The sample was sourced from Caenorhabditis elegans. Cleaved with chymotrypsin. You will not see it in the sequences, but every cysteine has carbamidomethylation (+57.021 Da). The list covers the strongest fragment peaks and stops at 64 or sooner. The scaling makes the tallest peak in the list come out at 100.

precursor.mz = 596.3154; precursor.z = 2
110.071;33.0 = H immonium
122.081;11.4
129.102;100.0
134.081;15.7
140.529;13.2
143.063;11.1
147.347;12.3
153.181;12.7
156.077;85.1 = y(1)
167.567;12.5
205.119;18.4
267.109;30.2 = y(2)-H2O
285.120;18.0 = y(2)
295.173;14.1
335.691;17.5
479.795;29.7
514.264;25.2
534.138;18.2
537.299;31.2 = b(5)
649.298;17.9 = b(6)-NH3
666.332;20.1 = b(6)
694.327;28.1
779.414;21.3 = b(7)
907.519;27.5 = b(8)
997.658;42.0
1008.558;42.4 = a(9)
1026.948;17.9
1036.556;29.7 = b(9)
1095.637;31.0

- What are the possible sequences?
  TRHAAEIKEH (prob. 0.99)

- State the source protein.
  TPR_MLP1_2 domain-containing protein (npp-21, Q5WRT9), residues 64 to 73.

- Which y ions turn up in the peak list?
  y1 and y2.

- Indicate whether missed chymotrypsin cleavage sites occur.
  No, none.